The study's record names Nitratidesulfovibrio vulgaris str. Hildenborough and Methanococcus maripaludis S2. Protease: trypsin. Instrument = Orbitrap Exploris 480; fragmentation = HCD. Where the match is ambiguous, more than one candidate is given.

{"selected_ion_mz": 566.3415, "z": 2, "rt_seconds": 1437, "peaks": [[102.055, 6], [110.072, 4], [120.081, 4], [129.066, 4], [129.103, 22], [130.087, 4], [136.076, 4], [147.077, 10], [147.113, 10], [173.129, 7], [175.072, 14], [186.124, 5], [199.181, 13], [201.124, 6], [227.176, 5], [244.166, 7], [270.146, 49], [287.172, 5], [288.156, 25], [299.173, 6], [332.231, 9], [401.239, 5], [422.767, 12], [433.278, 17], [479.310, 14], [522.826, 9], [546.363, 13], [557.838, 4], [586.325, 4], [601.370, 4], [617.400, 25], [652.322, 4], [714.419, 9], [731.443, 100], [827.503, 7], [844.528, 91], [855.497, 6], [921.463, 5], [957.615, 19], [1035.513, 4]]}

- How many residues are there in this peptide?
  11 residues in total.

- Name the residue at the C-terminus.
  Lysine (K).

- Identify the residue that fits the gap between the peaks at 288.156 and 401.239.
  That is a gap of 113.083, so it matches leucine or isoleucine (L/I) (residue mass 113.084).

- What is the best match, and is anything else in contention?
  SSIINALTGKK, probability 0.99

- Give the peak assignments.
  {"y1-H2O": 129.103, "y1-NH3": 130.087, "a2": 147.077, "y1": 147.113, "internal SI-CO": 173.129, "b2": 175.072, "internal GK": 186.124, "internal II-CO": 199.181, "internal SI": 201.124, "internal II": 227.176, "b3-H2O": 270.146, "internal TGK": 287.172, "b3": 288.156, "internal INA": 299.173, "y3": 332.231, "b4": 401.239, "y8 2+": 422.767, "y4": 433.278, "y9 2+": 479.310, "y10 2+": 522.826, "y5": 546.363, "b6": 586.325, "y6": 617.400, "y7-NH3": 714.419, "y7": 731.443, "y8-NH3": 827.503, "y8": 844.528, "y9": 957.615}

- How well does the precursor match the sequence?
  We calculate m/z 566.3402, so the error is +2.2 ppm.